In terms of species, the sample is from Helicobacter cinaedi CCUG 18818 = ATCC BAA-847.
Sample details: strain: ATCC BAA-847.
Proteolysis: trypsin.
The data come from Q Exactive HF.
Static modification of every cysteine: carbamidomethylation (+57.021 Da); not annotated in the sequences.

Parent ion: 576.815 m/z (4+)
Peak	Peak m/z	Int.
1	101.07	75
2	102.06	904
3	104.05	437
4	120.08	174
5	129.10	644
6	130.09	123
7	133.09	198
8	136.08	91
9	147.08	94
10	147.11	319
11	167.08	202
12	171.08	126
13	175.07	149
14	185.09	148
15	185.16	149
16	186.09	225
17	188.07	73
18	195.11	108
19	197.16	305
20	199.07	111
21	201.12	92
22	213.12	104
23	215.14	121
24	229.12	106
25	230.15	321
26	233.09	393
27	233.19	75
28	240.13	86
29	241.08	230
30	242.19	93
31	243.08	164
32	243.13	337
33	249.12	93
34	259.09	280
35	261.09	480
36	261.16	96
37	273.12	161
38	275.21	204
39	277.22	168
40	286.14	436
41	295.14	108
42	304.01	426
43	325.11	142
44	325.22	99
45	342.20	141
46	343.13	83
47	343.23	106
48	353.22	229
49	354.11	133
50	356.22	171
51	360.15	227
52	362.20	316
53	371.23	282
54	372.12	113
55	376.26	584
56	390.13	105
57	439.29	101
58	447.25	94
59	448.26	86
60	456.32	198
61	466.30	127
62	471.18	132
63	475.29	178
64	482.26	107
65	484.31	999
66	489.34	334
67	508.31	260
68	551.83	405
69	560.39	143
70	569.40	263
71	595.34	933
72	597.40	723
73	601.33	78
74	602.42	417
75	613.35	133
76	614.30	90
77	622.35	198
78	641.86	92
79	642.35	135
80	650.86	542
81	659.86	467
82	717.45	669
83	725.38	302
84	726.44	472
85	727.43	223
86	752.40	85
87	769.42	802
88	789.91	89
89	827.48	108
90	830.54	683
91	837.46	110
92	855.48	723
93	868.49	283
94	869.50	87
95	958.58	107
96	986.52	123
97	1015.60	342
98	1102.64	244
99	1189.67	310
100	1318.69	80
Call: KLEIIEEMESSGQIDLLTKK
Certainty: 99%
PTMs: none
Calculated mass: 2303.2294 Da
Protein: Small ribosomal subunit protein uS2 (rpsB, A0AAI8QG63)
Residues: 111-130
Organism: Helicobacter cinaedi
Neutral mass: 2303.231 Da
Labelled peaks:
| m/z | ion |
|---|---|
| 101.07 | imm. Q |
| 102.06 | imm. E |
| 104.05 | imm. M |
| 129.10 | y1-H2O |
| 130.09 | y1-NH3 |
| 147.08 | int. SS-CO |
| 147.11 | y1 |
| 175.07 | int. SS |
| 186.09 | int. GQ |
| 201.12 | int. ID-CO |
| 215.14 | int. LT |
| 229.12 | int. ID |
| 230.15 | int. TK |
| 233.09 | int. EM-CO |
| 241.08 | int. EE-H2O |
| 242.19 | b2 |
| 243.08 | int. EM-H2O |
| 243.13 | int. LE |
| 259.09 | int. EE |
| 261.09 | int. EM |
| 273.12 | int. SGQ |
| 275.21 | y2 |
| 342.20 | int. IDL |
| 343.23 | a3 |
| 353.22 | b3-H2O |
| 356.22 | int. LEI |
| 360.15 | int. SSGQ |
| 371.23 | b3 |
| 372.12 | int. EEM-H2O |
| 376.26 | y3 |
| 390.13 | int. EEM |
| 456.32 | a4 |
| 466.30 | b4-H2O |
| 484.31 | b4 |
| 489.34 | y4 |
| 508.31 | y9^2 |
| 551.83 | y10^2 |
| 569.40 | a5 |
| 595.34 | y11^2 |
| 597.40 | b5 |
| 602.42 | y5 |
| 650.86 | y12-H2O^2 |
| 659.86 | y12^2 |
| 717.45 | y6 |
| 725.38 | y13^2 |
| 726.44 | b6 |
| 789.91 | y14^2 |
| 830.54 | y7 |
| 837.46 | b7-H2O |
| 855.48 | b7 |
| 958.58 | y8 |
| 986.52 | b8 |
| 1102.64 | y10 |
| 1189.67 | y11 |